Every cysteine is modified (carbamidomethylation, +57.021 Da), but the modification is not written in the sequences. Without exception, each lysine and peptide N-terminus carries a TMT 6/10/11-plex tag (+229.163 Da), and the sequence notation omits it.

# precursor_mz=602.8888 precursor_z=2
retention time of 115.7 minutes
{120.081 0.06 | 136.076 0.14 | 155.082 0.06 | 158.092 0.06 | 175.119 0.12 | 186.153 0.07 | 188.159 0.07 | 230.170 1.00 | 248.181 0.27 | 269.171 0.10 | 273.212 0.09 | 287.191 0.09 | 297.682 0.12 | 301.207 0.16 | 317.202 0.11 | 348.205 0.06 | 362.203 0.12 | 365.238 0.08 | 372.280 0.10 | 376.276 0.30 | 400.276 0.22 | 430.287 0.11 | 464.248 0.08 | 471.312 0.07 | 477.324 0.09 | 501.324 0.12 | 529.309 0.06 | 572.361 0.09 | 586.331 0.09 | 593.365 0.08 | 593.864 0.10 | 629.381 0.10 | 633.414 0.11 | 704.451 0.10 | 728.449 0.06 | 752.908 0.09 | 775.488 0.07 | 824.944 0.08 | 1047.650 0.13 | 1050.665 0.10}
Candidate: SLAAGVTK - firm, 99%
Formula: C48[13C]8H99N11[15N]2O15; Bonds covered: 7 of 7; Taxon: Homo sapiens; Precursor neutral mass: 1203.763 Da
Marked peaks:
{120.081 0.06 (?) | 136.076 0.14 (?) | 155.082 0.06 (?) | 158.092 0.06 (?) | 175.119 0.12 (?) | 186.153 0.07 (?) | 188.159 0.07 (?) | 230.170 1.00 (cleaved tag) | 248.181 0.27 (?) | 269.171 0.10 (?) | 273.212 0.09 (?) | 287.191 0.09 (?) | 297.682 0.12 (?) | 301.207 0.16 (?) | 317.202 0.11 (b1) | 348.205 0.06 (?) | 362.203 0.12 (?) | 365.238 0.08 (?) | 372.280 0.10 (?) | 376.276 0.30 (y1) | 400.276 0.22 (?) | 430.287 0.11 (b2) | 464.248 0.08 (?) | 471.312 0.07 (?) | 477.324 0.09 (y2) | 501.324 0.12 (b3) | 529.309 0.06 (?) | 572.361 0.09 (b4) | 586.331 0.09 (?) | 593.365 0.08 (?) | 593.864 0.10 (?) | 629.381 0.10 (b5) | 633.414 0.11 (y4) | 704.451 0.10 (y5) | 728.449 0.06 (b6) | 752.908 0.09 (?) | 775.488 0.07 (y6) | 824.944 0.08 (?) | 1047.650 0.13 (?) | 1050.665 0.10 (?)}

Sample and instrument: Species: Homo sapiens. Protein cleavage by trypsin. Fragment spectra were generated by HCD and measured on Q Exactive.